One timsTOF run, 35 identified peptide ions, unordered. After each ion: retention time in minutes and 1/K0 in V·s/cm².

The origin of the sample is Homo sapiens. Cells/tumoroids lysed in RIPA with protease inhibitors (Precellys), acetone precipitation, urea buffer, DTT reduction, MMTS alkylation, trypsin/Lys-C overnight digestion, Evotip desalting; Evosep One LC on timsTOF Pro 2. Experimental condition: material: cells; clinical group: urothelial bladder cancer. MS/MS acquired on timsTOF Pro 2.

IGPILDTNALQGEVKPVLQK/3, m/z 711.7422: 33.3 min, 1/K0 0.952
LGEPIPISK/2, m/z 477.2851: 21.4 min, 1/K0 0.774
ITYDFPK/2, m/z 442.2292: 21.6 min, 1/K0 0.755
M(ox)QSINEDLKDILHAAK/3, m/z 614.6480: 32.0 min, 1/K0 0.848
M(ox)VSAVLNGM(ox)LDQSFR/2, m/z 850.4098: 29.9 min, 1/K0 1.030
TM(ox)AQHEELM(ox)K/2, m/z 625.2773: 5.7 min, 1/K0 0.895
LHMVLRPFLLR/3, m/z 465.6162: 32.7 min, 1/K0 0.782
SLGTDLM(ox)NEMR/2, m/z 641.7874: 24.1 min, 1/K0 0.900
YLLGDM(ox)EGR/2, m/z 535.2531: 17.7 min, 1/K0 0.834
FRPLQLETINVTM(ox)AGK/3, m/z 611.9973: 30.4 min, 1/K0 0.913
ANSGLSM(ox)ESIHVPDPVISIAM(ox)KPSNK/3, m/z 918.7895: 29.8 min, 1/K0 1.120
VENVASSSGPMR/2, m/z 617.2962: 11.0 min, 1/K0 0.857
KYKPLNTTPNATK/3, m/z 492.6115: 7.4 min, 1/K0 0.761
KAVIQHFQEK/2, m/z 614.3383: 7.9 min, 1/K0 0.901
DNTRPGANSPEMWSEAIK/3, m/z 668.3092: 26.2 min, 1/K0 0.822
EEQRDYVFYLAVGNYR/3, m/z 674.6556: 34.4 min, 1/K0 0.899
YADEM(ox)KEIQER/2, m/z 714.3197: 8.5 min, 1/K0 0.937
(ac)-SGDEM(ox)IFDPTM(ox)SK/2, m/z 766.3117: 28.0 min, 1/K0 0.990
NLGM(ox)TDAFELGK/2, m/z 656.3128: 26.1 min, 1/K0 0.925
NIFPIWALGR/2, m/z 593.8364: 41.5 min, 1/K0 0.859
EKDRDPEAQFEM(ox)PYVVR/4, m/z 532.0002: 20.8 min, 1/K0 0.796
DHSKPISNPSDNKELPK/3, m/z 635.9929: 8.6 min, 1/K0 0.902
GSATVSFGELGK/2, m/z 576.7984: 24.3 min, 1/K0 0.856
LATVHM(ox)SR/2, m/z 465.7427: 5.6 min, 1/K0 0.797
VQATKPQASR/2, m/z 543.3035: 5.0 min, 1/K0 0.823
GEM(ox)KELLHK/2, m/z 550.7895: 6.5 min, 1/K0 0.831
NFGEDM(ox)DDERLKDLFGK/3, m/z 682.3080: 29.4 min, 1/K0 0.887
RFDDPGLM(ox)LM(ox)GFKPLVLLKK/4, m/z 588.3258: 34.9 min, 1/K0 0.837
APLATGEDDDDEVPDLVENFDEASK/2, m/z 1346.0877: 36.7 min, 1/K0 1.238
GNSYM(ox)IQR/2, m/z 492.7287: 10.0 min, 1/K0 0.791
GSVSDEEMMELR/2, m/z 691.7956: 24.2 min, 1/K0 0.918
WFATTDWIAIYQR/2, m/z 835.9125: 41.3 min, 1/K0 1.035
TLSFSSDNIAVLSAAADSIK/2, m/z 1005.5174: 39.8 min, 1/K0 1.163
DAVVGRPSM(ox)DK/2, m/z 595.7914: 6.9 min, 1/K0 0.858
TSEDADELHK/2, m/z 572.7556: 6.5 min, 1/K0 0.830